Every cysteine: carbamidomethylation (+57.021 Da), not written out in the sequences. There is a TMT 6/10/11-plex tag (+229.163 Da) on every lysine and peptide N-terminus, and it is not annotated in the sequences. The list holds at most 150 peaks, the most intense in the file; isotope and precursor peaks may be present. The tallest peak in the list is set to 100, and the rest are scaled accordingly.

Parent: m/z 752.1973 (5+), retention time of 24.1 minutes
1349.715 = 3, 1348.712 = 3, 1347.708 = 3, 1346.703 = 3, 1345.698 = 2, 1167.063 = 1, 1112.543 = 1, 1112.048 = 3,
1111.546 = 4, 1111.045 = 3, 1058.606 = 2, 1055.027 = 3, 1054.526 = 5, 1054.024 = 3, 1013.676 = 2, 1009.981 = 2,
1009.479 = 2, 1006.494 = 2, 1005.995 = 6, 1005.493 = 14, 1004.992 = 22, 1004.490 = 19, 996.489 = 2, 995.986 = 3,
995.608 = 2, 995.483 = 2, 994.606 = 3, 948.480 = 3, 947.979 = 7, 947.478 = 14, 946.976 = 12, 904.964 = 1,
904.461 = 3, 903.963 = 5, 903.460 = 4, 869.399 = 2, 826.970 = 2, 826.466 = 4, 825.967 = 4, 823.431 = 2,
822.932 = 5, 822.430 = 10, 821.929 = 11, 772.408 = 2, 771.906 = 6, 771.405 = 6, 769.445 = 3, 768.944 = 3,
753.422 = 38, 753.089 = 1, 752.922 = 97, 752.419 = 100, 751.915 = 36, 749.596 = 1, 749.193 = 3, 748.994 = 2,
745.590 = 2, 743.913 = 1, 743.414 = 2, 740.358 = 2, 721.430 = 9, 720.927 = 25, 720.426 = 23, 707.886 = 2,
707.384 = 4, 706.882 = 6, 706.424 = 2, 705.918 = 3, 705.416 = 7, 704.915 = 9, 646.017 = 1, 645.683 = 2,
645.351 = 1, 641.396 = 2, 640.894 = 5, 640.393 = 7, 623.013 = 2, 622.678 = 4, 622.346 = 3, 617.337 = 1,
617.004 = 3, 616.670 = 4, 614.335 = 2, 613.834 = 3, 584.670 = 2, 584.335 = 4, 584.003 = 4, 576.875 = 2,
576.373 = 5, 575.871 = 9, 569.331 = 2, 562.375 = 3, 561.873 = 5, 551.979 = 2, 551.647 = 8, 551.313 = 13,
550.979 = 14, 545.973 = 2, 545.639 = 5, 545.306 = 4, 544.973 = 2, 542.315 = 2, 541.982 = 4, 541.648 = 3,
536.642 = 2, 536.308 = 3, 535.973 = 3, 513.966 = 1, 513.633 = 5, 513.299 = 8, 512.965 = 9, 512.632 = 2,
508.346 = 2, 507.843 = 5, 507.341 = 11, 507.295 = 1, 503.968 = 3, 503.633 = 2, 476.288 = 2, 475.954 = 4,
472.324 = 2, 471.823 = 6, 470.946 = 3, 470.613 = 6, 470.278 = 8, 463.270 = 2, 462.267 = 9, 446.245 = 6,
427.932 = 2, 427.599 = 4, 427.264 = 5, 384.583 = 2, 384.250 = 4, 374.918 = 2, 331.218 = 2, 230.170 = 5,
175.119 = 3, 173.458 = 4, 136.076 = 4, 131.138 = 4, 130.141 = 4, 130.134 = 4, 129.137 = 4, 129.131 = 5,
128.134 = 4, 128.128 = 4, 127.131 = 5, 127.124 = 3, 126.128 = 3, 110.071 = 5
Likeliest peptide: KLLEAHEEQNVDSYTESVKEYDSISR - 0.99
Elemental formula: C155[13C]12H265N38[15N]3O56 | Error: +1.0 ppm | Intensity explained: 52% | Backbone bonds with an ion: 18 of 25 | Source protein: Alpha-soluble NSF attachment protein (NAPA, P54920) | Residues the ladder does not order: K1-E4, S17-V18, Y21-D22, S23-S25
Explained peaks: 175.119 (y1), 462.267 (y4), 740.358 (y6), 869.399 (y7), 613.834 (y8 2+), 706.882 (y10 2+), 771.405 (y11 2+), 821.929 (y12 2+), 903.460 (y13 2+), 946.976 (y14 2+), 1004.490 (y15 2+), 1054.024 (y16 2+), 1111.045 (y17 2+), 471.823 (b4 2+), 1013.676 (b5), 507.341 (b5 2+), 575.871 (b6 2+), 384.250 (b6 3+), 640.393 (b7 2+), 427.264 (b7 3+), 704.915 (b8 2+), 470.278 (b8 3+), 768.944 (b9 2+), 512.965 (b9 3+), 825.967 (b10 2+), 550.979 (b10 3+), 584.003 (b11 3+), 622.346 (b12 3+), 995.483 (y15-H2O 2+), 110.071 (immonium H), 136.076 (immonium Y), 230.170 (whole tag), 126.128 (reporter), 127.124 (reporter), 127.131 (reporter), 128.128 (reporter), 128.134 (reporter), 129.131 (reporter), 129.137 (reporter), 130.134 (reporter), 130.141 (reporter), 131.138 (reporter), 384.583 (b6 3+ 13C), 427.599 (b7 3+ 13C), 427.932 (b7 3+ 13C2), 463.270 (y4 13C), 470.613 (b8 3+ 13C), 470.946 (b8 3+ 13C2), 472.324 (b4 2+ 13C), 507.843 (b5 2+ 13C), 508.346 (b5 2+ 13C2), 513.299 (b9 3+ 13C), 513.633 (b9 3+ 13C2), 513.966 (b9 3+ 13C3), 551.313 (b10 3+ 13C), 551.647 (b10 3+ 13C2), 551.979 (b10 3+ 13C3), 576.373 (b6 2+ 13C), 576.875 (b6 2+ 13C2), 584.335 (b11 3+ 13C), 584.670 (b11 3+ 13C2), 614.335 (y8 2+ 13C), 622.678 (b12 3+ 13C), 623.013 (b12 3+ 13C2), 640.894 (b7 2+ 13C), 641.396 (b7 2+ 13C2), 705.416 (b8 2+ 13C), 705.918 (b8 2+ 13C2), 706.424 (b8 2+ 13C3), 707.384 (y10 2+ 13C), 707.886 (y10 2+ 13C2), 769.445 (b9 2+ 13C), 771.906 (y11 2+ 13C), 772.408 (y11 2+ 13C2), 822.430 (y12 2+ 13C), 822.932 (y12 2+ 13C2), 823.431 (y12 2+ 13C3), 826.466 (b10 2+ 13C), 826.970 (b10 2+ 13C2), 903.963 (y13 2+ 13C), 904.461 (y13 2+ 13C2), 904.964 (y13 2+ 13C3), 947.478 (y14 2+ 13C), 947.979 (y14 2+ 13C2), 948.480 (y14 2+ 13C3), 995.986 (y15-H2O 2+ 13C), 996.489 (y15-H2O 2+ 13C2), 1004.992 (y15 2+ 13C), 1005.493 (y15 2+ 13C2), 1005.995 (y15 2+ 13C3), 1054.526 (y16 2+ 13C), 1055.027 (y16 2+ 13C2), 1111.546 (y17 2+ 13C), 1112.048 (y17 2+ 13C2), 1112.543 (y17 2+ 13C3)

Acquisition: Sample from Homo sapiens. Conditions of this sample: material: sperm from semen; clinical group: normal. Digest: trypsin. Instrument: Orbitrap Fusion; fragmentation: HCD.